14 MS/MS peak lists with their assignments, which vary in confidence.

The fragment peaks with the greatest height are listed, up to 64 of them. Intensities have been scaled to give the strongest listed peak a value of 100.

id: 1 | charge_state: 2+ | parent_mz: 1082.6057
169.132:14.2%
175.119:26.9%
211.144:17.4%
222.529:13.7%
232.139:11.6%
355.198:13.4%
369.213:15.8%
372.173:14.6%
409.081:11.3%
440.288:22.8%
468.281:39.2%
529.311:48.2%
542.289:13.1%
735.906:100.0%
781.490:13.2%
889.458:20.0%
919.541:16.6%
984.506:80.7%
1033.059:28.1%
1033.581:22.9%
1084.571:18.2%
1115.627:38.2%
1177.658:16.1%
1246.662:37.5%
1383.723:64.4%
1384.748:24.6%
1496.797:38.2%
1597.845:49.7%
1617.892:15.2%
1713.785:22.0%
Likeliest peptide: VPSALVTLHMLLC[Carbamidomethyl]SIPLSGR
Probability: 99%
Not ruled out: nothing close
Calculated monoisotopic mass: 2163.1908 Da | Protein match: Protein virilizer homolog (VIRMA, Q69YN4)
Ion assignments: 175.119 is y1, 232.139 is y2, 529.311 is y5, 889.458 is y8, 1115.627 is y10, 1246.662 is y11, 1383.723 is y12, 1496.797 is y13, 1597.845 is y14, 1033.059 is y19 2+, 355.198 is b4, 468.281 is b5, 781.490 is b8, 1617.892 is b15-H2O, 169.132 is a2, 440.288 is a5, 211.144 is int. IP, 369.213 is int. PSAL, 1384.748 is y12 isotope

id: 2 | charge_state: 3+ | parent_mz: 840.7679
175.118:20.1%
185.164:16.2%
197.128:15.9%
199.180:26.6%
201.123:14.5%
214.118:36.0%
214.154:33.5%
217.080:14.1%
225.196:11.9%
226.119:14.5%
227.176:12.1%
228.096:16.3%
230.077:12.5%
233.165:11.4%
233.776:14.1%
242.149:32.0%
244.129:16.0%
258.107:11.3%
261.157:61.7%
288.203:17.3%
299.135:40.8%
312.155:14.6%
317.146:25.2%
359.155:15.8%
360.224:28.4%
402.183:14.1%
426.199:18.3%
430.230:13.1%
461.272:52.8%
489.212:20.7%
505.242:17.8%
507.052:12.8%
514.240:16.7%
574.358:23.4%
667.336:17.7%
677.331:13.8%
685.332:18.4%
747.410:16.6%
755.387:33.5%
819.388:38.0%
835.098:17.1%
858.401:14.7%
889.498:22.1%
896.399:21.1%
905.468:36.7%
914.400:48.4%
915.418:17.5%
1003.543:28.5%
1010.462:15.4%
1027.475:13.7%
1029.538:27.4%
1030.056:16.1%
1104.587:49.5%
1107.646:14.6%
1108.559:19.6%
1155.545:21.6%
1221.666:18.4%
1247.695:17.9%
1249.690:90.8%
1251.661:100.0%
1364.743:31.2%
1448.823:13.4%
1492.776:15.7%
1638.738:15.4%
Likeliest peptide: QLC[Carbamidomethyl]SPVDNIQIFTNDSLLTVNK picked at isotope +1
Probability: 99%
Not ruled out: nothing close
Calculated monoisotopic mass: 2518.2737 Da | Protein match: Ubiquitin carboxyl-terminal hydrolase 24 (USP24, Q9UPU5)
Ion assignments: 261.157 is y2, 360.224 is y3, 461.272 is y4, 574.358 is y5, 889.498 is y8, 1003.543 is y9, 1104.587 is y10, 1251.661 is y11, 1364.743 is y12, 242.149 is b2, 402.183 is b3, 489.212 is b4, 685.332 is b6, 914.400 is b8, 1027.475 is b9, 1155.545 is b10, 244.129 is y2-NH3, 896.399 is b8-H2O, 1010.462 is b9-NH3, 214.154 is a2, 197.128 is int. PV, 199.180 is int. LL-CO, 201.123 is int. SL, 214.118 is int. VN, 227.176 is int. LL, 230.077 is int. DN, 312.155 is int. PVD, 426.199 is int. PVDN, 667.336 is int. PVDNIQ, 915.418 is b8 isotope

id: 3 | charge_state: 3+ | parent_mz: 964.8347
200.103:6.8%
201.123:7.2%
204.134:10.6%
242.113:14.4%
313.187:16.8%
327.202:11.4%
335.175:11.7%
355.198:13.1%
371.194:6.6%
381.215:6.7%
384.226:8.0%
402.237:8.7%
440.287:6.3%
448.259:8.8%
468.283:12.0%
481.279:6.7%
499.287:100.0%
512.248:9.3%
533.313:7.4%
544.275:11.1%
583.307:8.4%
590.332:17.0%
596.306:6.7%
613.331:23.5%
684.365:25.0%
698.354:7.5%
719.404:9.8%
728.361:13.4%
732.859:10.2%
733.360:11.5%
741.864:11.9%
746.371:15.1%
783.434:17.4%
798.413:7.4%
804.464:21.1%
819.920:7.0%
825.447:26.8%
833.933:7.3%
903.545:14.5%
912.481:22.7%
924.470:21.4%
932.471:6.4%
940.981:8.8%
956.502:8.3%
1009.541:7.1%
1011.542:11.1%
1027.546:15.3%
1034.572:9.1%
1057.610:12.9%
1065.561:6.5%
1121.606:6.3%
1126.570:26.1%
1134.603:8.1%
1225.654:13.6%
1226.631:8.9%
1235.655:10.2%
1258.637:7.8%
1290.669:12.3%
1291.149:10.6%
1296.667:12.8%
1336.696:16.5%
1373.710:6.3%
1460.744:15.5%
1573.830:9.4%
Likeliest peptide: LAQAM[Oxidation]ETALAHLESLAVDVEVANPPASK picked at isotope +1
Probability: 99%
Not ruled out: nothing close
Calculated monoisotopic mass: 2890.4746 Da
Ion assignments: 402.237 is y4, 499.287 is y5, 613.331 is y6, 684.365 is y7, 783.434 is y8, 912.481 is y9, 1011.542 is y10, 1126.570 is y11, 1225.654 is y12, 1296.667 is y13, 313.187 is b3, 384.226 is b4, 698.354 is b13 2+, 741.864 is b14 2+, 798.413 is b15 2+, 833.933 is b16 2+, 940.981 is b18 2+, 481.279 is y5-H2O, 596.306 is y6-NH3, 732.859 is b14-H2O 2+, 733.360 is b14-NH3 2+, 932.471 is b18-NH3 2+, 200.103 is int. AQ, 201.123 is int. SL

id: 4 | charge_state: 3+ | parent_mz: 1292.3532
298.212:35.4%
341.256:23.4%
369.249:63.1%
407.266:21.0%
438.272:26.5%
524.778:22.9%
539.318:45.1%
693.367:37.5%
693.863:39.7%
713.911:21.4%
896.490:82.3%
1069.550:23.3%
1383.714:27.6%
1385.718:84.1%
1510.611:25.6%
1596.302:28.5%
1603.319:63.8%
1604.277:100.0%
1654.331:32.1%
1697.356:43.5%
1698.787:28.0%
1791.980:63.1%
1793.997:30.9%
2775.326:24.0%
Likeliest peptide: no confident match

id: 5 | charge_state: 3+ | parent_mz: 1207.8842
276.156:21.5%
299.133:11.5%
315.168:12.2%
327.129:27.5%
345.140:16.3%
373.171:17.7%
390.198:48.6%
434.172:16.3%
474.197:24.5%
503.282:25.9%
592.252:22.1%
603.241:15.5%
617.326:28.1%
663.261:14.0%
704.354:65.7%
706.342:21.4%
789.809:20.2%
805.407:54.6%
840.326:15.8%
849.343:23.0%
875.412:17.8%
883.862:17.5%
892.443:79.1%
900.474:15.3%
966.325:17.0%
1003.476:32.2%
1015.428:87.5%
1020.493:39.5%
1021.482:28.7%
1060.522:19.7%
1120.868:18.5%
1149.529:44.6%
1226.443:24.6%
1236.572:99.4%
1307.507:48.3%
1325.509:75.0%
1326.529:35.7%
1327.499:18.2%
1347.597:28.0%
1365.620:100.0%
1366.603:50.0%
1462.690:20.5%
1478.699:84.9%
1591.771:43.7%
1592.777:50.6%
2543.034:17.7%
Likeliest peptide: EGSAFEDDDM[Oxidation]LVSTTTSNLLLESEQSTSNLNEK picked at isotope +1
Probability: 99%
Not ruled out: nothing close
Calculated monoisotopic mass: 3619.6207 Da | Protein match: Double-strand-break repair protein rad21 homolog (RAD21, O60216)
Ion assignments: 276.156 is y2, 390.198 is y3, 503.282 is y4, 617.326 is y5, 704.354 is y6, 805.407 is y7, 892.443 is y8, 1020.493 is y9, 1149.529 is y10, 1236.572 is y11, 1365.620 is y12, 1478.699 is y13, 1591.771 is y14, 345.140 is b4, 966.325 is b9, 1226.443 is b11, 1325.509 is b12, 373.171 is y3-NH3, 875.412 is y8-NH3, 1003.476 is y9-NH3, 1347.597 is y12-H2O, 327.129 is b4-H2O, 474.197 is b5-H2O, 603.241 is b6-H2O, 1307.507 is b12-H2O, 315.168 is int. SNL, 1021.482 is y9 isotope, 1326.529 is b12 isotope, 1366.603 is y12 isotope, 1592.777 is y14 isotope

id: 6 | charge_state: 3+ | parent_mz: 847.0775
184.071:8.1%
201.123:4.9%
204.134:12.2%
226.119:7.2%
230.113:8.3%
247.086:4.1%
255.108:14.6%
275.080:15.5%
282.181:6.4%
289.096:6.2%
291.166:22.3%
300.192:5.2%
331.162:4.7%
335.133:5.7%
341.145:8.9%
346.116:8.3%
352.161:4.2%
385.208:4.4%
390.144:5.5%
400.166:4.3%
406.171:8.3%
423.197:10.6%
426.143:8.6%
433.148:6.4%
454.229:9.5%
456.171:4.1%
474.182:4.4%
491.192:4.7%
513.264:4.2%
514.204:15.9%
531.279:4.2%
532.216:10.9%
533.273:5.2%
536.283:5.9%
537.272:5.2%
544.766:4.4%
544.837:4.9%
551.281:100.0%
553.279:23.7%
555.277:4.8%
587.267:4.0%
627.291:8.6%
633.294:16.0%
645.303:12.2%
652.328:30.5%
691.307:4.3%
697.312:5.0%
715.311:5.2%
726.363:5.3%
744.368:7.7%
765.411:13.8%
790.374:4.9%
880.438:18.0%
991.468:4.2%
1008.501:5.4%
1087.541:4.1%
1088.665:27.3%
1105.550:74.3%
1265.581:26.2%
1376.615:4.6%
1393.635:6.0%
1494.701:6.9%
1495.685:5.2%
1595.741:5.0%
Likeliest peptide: GGC[Carbamidomethyl]ASVIVSLTTQC[Carbamidomethyl]PQDLTPYSGK
Probability: 99%
Not ruled out: nothing close
Calculated monoisotopic mass: 2538.2094 Da | Protein match: Proteasome adapter and scaffold protein ECM29 (ECPAS, Q5VYK3)
Ion assignments: 204.134 is y2, 291.166 is y3, 454.229 is y4, 551.281 is y5, 652.328 is y6, 765.411 is y7, 880.438 is y8, 1008.501 is y9, 1105.550 is y10, 553.279 is y10 2+, 1265.581 is y11, 633.294 is y11 2+, 1393.635 is y12, 1494.701 is y13, 1595.741 is y14, 275.080 is b3, 346.116 is b4, 433.148 is b5, 532.216 is b6, 645.303 is b7, 744.368 is b8, 533.273 is y5-H2O, 991.468 is y9-NH3, 1087.541 is y10-H2O, 544.766 is y10-NH3 2+, 1376.615 is y12-NH3, 514.204 is b6-H2O, 627.291 is b7-H2O, 726.363 is b8-H2O, 247.086 is a3, 201.123 is int. SL, 226.119 is int. PQ, 230.113 is int. TQ, 282.181 is int. SVI-H2O, 289.096 is int. QC[Carbamidomethyl], 300.192 is int. SVI, 331.162 is int. TTQ, 341.145 is int. PQD, 390.144 is int. TQC[Carbamidomethyl], 491.192 is int. TTQC[Carbamidomethyl], 555.277 is int. PQDLT, 1495.685 is y13 isotope

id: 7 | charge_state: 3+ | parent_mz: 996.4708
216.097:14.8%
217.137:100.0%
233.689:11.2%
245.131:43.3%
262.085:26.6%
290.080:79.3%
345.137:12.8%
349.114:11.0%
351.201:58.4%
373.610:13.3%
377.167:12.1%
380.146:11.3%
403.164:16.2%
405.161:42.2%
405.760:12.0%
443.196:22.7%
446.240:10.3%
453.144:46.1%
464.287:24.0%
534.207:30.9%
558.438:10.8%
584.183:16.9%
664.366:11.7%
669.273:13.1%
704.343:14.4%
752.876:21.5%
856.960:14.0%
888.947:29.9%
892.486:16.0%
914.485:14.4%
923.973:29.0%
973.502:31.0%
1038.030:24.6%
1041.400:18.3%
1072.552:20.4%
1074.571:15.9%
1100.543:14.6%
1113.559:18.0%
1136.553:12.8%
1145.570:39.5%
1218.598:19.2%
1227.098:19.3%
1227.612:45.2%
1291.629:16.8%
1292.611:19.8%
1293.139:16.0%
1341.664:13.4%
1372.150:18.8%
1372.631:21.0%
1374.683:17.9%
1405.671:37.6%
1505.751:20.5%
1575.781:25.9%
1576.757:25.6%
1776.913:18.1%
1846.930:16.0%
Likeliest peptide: MIC[Carbamidomethyl]EYSQEVASIAVDM[Oxidation]TQHLAEIFGK picked at isotope +1
Probability: 99%
Not ruled out: nothing close
Calculated monoisotopic mass: 2985.3922 Da | Protein match: Importin-8 (IPO8, O15397)
Ion assignments: 351.201 is y3, 464.287 is y4, 664.366 is y6, 1405.671 is y12, 752.876 is y13 2+, 1575.781 is y14, 1846.930 is y17, 923.973 is y17 2+, 973.502 is y18 2+, 1038.030 is y19 2+, 1145.570 is y21 2+, 1227.098 is y22 2+, 1291.629 is y23 2+, 245.131 is b2, 405.161 is b3, 534.207 is b4, 1041.400 is b8, 1341.664 is y12-CH4SO, 1113.559 is y21-CH4SO 2+, 1136.553 is y21-H2O 2+, 1218.598 is y22-NH3 2+, 217.137 is a2, 377.167 is a3, 216.097 is int. SQ, 262.085 is int. C[Carbamidomethyl]E-CO, 290.080 is int. C[Carbamidomethyl]E, 345.137 is int. SQE, 380.146 is int. EYS, 403.164 is int. IC[Carbamidomethyl]E, 453.144 is int. C[Carbamidomethyl]EY, 1227.612 is y22 2+ isotope

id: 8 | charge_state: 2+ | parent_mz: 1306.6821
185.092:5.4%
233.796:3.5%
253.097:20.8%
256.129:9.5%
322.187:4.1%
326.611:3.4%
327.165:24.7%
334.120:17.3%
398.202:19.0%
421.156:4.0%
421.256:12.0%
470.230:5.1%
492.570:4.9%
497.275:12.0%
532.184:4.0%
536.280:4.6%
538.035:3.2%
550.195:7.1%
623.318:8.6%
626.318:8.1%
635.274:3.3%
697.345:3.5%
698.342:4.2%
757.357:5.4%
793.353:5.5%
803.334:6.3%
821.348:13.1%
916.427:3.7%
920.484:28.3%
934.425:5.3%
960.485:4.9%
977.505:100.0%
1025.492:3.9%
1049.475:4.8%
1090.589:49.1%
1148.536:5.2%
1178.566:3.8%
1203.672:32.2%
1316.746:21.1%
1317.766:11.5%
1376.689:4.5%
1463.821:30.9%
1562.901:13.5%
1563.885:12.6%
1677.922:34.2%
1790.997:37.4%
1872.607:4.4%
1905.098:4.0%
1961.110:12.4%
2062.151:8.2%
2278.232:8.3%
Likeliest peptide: WM[Oxidation]SETGIIDVFLLLGPSISDVFR picked at isotope +1
Probability: 99%
Not ruled out: nothing close
Calculated monoisotopic mass: 2610.3404 Da | Protein match: Neutral alpha-glucosidase AB (GANAB, Q14697)
Ion assignments: 322.187 is y2, 421.256 is y3, 536.280 is y4, 623.318 is y5, 920.484 is y8, 977.505 is y9, 1090.589 is y10, 1203.672 is y11, 1316.746 is y12, 1463.821 is y13, 1562.901 is y14, 1677.922 is y15, 1790.997 is y16, 1961.110 is y18, 2062.151 is y19, 2278.232 is y21, 334.120 is b2, 421.156 is b3, 550.195 is b4, 821.348 is b7, 934.425 is b8, 1049.475 is b9, 1148.536 is b10, 960.485 is y9-NH3, 532.184 is b4-H2O, 757.357 is b7-CH4SO, 803.334 is b7-H2O, 916.427 is b8-H2O, 793.353 is a7, 185.092 is int. PS, 1317.766 is y12 isotope, 1563.885 is y14 isotope

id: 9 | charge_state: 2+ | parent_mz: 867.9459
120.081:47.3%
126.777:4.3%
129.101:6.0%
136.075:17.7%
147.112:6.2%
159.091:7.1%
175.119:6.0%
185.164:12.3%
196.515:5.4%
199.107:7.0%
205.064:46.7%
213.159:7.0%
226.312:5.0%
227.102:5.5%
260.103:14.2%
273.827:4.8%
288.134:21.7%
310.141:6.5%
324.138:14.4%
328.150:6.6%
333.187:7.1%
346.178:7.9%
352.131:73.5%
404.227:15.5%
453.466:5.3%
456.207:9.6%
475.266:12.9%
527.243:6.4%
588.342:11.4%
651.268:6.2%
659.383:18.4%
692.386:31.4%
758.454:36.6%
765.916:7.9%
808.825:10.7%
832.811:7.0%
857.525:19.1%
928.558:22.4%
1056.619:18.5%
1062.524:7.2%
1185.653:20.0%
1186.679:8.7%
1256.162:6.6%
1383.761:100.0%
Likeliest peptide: M[Oxidation]GFPTEQAVVALAATGR
Probability: 99%
Not ruled out: nothing close
Calculated monoisotopic mass: 1733.8771 Da | Protein match: Rhomboid domain-containing protein 3 (RHBDD3, Q9Y3P4)
Ion assignments: 175.119 is y1, 333.187 is y3, 404.227 is y4, 475.266 is y5, 588.342 is y6, 659.383 is y7, 758.454 is y8, 857.525 is y9, 928.558 is y10, 1056.619 is y11, 1185.653 is y12, 1383.761 is y14, 692.386 is y14 2+, 765.916 is y15 2+, 205.064 is b2, 352.131 is b3, 288.134 is b3-CH4SO, 324.138 is a3, 199.107 is int. PT, 310.141 is int. PTE-H2O, 328.150 is int. PTE, 346.178 is int. FPT, 456.207 is int. PTEQ, 527.243 is int. PTEQA, 120.081 is immonium F

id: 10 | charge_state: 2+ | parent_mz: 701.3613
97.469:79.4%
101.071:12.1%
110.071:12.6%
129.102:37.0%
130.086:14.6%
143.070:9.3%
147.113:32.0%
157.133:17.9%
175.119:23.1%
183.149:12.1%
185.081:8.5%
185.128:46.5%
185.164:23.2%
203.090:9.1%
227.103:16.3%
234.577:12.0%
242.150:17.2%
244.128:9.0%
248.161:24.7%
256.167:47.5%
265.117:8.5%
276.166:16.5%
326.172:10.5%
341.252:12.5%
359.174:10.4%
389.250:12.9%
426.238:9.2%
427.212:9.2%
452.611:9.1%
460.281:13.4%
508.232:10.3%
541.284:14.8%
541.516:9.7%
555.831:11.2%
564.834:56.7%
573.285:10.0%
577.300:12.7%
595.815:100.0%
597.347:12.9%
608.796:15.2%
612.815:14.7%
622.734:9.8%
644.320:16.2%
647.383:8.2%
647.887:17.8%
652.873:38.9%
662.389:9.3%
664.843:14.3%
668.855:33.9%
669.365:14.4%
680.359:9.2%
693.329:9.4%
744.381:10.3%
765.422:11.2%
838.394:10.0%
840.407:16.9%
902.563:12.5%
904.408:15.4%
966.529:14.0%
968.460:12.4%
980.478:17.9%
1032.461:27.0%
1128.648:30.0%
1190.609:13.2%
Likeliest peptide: IAALQC[Carbamidomethyl]M[Oxidation]HALTR picked at isotope +1
Probability: 99%
Not ruled out: nothing close
Calculated monoisotopic mass: 1399.7064 Da | Protein match: MMS19 nucleotide excision repair protein homolog (MMS19, Q96T76)
Ion assignments: 175.119 is y1, 276.166 is y2, 389.250 is y3, 460.281 is y4, 597.347 is y5, 744.381 is y6, 904.408 is y7, 1032.461 is y8, 573.285 is y9 2+, 608.796 is y10 2+, 644.320 is y11 2+, 185.128 is b2, 256.167 is b3, 840.407 is y7-CH4SO, 968.460 is y8-CH4SO, 508.232 is y8-NH3 2+, 541.284 is y9-CH4SO 2+, 157.133 is a2, 668.855 is precursor-CH4SO 2+, 101.071 is immonium Q, 110.071 is immonium H, 669.365 is precursor-CH4SO 2+ isotope

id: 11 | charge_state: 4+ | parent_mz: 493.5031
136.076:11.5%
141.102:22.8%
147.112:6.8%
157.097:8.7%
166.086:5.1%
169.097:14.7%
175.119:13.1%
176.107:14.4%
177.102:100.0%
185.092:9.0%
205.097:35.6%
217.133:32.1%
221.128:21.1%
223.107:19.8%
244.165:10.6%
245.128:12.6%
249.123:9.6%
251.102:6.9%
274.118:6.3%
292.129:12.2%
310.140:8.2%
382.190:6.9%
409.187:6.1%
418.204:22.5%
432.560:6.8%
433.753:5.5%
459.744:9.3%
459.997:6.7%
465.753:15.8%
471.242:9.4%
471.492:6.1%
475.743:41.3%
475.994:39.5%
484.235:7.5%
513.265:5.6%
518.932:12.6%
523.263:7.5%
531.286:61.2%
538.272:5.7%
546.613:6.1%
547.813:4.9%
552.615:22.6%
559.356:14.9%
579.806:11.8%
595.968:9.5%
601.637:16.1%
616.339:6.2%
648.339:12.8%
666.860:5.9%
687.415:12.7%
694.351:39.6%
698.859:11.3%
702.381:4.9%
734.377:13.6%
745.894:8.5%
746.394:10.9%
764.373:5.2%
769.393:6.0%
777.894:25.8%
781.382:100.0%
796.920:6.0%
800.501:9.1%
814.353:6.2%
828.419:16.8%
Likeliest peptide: APFTSATHLDHVRPM[Oxidation]FK
Probability: 99%
Not ruled out: nothing close
Calculated monoisotopic mass: 1969.9833 Da | Protein match: Brefeldin A-inhibited guanine nucleotide-exchange protein 2 (ARFGEF2, Q9Y6D5)
Ion assignments: 147.112 is y1, 538.272 is y4, 465.753 is y7 2+, 523.263 is y8 2+, 579.806 is y9 2+, 648.339 is y10 2+, 432.560 is y10 3+, 698.859 is y11 2+, 734.377 is y12 2+, 777.894 is y13 2+, 518.932 is y13 3+, 828.419 is y14 2+, 552.615 is y14 3+, 601.637 is y15 3+, 475.743 is y16 4+, 169.097 is b2, 433.753 is y7-CH4SO 2+, 547.813 is y9-CH4SO 2+, 616.339 is y10-CH4SO 2+, 666.860 is y11-CH4SO 2+, 702.381 is y12-CH4SO 2+, 745.894 is y13-CH4SO 2+, 141.102 is a2, 475.994 is y16 4+ isotope, 746.394 is y13-CH4SO 2+ isotope

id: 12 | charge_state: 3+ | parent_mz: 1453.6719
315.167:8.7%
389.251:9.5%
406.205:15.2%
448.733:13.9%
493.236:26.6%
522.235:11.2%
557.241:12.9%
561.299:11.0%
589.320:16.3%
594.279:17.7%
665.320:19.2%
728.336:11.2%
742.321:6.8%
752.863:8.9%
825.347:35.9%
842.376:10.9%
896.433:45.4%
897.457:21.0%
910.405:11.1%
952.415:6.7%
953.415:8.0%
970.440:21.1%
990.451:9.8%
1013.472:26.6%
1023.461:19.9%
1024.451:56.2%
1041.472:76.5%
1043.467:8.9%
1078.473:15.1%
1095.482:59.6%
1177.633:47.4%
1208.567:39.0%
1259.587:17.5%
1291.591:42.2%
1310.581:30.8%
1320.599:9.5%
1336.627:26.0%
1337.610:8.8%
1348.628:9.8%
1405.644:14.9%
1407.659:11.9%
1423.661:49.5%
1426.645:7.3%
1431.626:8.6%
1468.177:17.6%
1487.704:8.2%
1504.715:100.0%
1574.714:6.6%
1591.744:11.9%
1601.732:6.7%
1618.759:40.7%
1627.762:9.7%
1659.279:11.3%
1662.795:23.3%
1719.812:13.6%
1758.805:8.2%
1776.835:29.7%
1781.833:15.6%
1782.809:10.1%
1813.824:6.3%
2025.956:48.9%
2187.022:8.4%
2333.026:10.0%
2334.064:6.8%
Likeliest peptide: EVSQHFNQAPGDLPAAGGPPSGAM[Oxidation]PFYNPAQLAQAC[Carbamidomethyl]ATSGSSR picked at isotope +1
Probability: 99%
Not ruled out: nothing close
Calculated monoisotopic mass: 4356.9917 Da | Protein match: Protein transport protein Sec16A (SEC16A, O15027)
Ion assignments: 406.205 is y4, 493.236 is y5, 594.279 is y6, 665.320 is y7, 825.347 is y8, 1024.451 is y10, 1095.482 is y11, 1208.567 is y12, 1336.627 is y13, 1407.659 is y14, 1504.715 is y15, 752.863 is y15 2+, 1618.759 is y16, 1781.833 is y17, 2025.956 is y19, 1013.472 is y19 2+, 1291.591 is y25 2+, 1348.628 is y27 2+, 1468.177 is y30 2+, 1659.279 is y34 2+, 1758.805 is y36 2+, 728.336 is b6, 842.376 is b7, 970.440 is b8, 1041.472 is b9, 1310.581 is b12, 1423.661 is b13, 1591.744 is b15, 1662.795 is b16, 1719.812 is b17, 1776.835 is b18, 2333.026 is b24, 1078.473 is y11-NH3, 1487.704 is y15-NH3, 1601.732 is y16-NH3, 1259.587 is y25-CH4SO 2+, 952.415 is b8-H2O, 953.415 is b8-NH3, 1023.461 is b9-H2O, 1405.644 is b13-H2O, 1574.714 is b15-NH3, 315.167 is int. VSQ, 522.235 is int. PFYN, 557.241 is int. PPSGAM[Oxidation], 1337.610 is y13 isotope, 1782.809 is y17 isotope, 2334.064 is b24 isotope

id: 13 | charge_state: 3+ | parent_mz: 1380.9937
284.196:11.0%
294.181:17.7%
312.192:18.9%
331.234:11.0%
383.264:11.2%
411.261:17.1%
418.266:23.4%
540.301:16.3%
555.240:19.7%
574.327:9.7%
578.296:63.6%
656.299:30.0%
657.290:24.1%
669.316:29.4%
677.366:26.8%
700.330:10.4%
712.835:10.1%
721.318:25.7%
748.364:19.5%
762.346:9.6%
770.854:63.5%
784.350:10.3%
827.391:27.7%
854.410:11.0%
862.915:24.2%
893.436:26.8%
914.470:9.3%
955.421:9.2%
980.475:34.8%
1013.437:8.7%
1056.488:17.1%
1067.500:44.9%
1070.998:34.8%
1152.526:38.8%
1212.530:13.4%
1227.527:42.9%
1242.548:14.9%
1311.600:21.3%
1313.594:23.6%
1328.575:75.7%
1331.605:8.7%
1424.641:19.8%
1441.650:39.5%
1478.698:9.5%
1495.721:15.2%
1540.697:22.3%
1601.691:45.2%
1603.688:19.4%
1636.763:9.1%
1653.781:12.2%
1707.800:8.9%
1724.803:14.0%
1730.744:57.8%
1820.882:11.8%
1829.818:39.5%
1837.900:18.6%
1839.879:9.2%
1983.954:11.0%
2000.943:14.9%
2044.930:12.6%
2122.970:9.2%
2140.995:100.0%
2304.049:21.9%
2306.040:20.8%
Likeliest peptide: TQPENVDGNTWAQVIALYPTLVEC[Carbamidomethyl]ITC[Carbamidomethyl]SSSEVC[Carbamidomethyl]SALK
Probability: 99%
Not ruled out: nothing close
Calculated monoisotopic mass: 4139.9490 Da | Protein match: Protein MON2 homolog (MON2, Q7Z3U7)
Ion assignments: 331.234 is y3, 418.266 is y4, 578.296 is y5, 677.366 is y6, 893.436 is y8, 980.475 is y9, 1067.500 is y10, 1227.527 is y11, 1328.575 is y12, 1601.691 is y14, 1730.744 is y15, 1829.818 is y16, 2140.995 is y19, 1070.998 is y19 2+, 2304.049 is y20, 1152.526 is y20 2+, 669.316 is b6, 784.350 is b7, 955.421 is b9, 1242.548 is b11, 1313.594 is b12, 1441.650 is b13, 1540.697 is b14, 1653.781 is b15, 1724.803 is b16, 1837.900 is b17, 2000.943 is b18, 712.835 is y13-NH3 2+, 2122.970 is y19-H2O, 1636.763 is b15-NH3, 1707.800 is b16-NH3, 1820.882 is b17-NH3, 1983.954 is b18-NH3, 284.196 is int. VIA, 294.181 is int. PTL-H2O, 312.192 is int. PTL, 411.261 is int. PTLV, 540.301 is int. PTLVE, 555.240 is int. PENVD, 700.330 is int. PTLVEC[Carbamidomethyl]

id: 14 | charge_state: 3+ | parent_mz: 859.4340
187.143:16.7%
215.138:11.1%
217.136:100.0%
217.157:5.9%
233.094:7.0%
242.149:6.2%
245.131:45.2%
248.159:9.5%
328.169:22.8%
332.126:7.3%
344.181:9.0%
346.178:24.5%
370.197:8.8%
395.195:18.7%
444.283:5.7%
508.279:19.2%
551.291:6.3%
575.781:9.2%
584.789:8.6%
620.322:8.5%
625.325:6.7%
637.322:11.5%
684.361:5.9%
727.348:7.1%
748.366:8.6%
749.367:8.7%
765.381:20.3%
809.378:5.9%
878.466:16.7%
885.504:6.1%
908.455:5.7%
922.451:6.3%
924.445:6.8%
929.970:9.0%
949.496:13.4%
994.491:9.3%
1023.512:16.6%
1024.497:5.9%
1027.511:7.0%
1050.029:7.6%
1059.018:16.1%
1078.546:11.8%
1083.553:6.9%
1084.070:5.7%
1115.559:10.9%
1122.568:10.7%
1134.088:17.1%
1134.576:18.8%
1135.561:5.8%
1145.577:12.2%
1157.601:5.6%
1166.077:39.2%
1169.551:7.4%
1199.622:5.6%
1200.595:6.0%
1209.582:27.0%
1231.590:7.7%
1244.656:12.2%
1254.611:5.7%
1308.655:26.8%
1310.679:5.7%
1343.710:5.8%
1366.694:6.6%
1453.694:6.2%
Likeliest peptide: IMTLEESVQHVVMEAIQELM[Oxidation]TK picked at isotope +1
Probability: 99%
Not ruled out: nothing close
Calculated monoisotopic mass: 2574.2743 Da | Protein match: Protein Hook homolog 2 (HOOK2, Q96ED9)
Ion assignments: 248.159 is y2, 395.195 is y3, 508.279 is y4, 637.322 is y5, 765.381 is y6, 878.466 is y7, 949.496 is y8, 1078.546 is y9, 1209.582 is y10, 1308.655 is y11, 929.970 is y16 2+, 994.491 is y17 2+, 1059.018 is y18 2+, 1115.559 is y19 2+, 1166.077 is y20 2+, 1231.590 is y21 2+, 245.131 is b2, 346.178 is b3, 584.789 is b10 2+, 1366.694 is b12, 749.367 is b13 2+, 444.283 is y4-CH4SO, 748.366 is y6-NH3, 885.504 is y8-CH4SO, 1145.577 is y10-CH4SO, 1244.656 is y11-CH4SO, 1343.710 is y12-CH4SO, 1050.029 is y18-H2O 2+, 1083.553 is y19-CH4SO 2+, 1134.088 is y20-CH4SO 2+, 328.169 is b3-H2O, 575.781 is b10-H2O 2+, 625.325 is b11-H2O 2+, 217.136 is a2, 187.143 is int. TL-CO, 215.138 is int. TL, 233.094 is int. MT, 242.149 is int. IQ, 332.126 is int. MEA, 344.181 is int. TLE, 1084.070 is y19-CH4SO 2+ isotope, 1134.576 is y20-CH4SO 2+ isotope

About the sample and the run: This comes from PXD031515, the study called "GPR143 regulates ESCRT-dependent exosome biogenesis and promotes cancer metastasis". The specimen is from Homo sapiens. The study asks how the atypical GPCR GPR143 controls ESCRT-dependent exosome biogenesis and exosome cargo in cancer cells. Proteins from either purified exosomes or GPR143-FLAG immunoprecipitates were separated by SDS gel, sliced and analysed by LC-MS/MS. The runs appear to compare GPR143-overexpressing samples (O) with vector controls (V), two samples each cut into nine gel slices. Spectra were acquired on Q Exactive.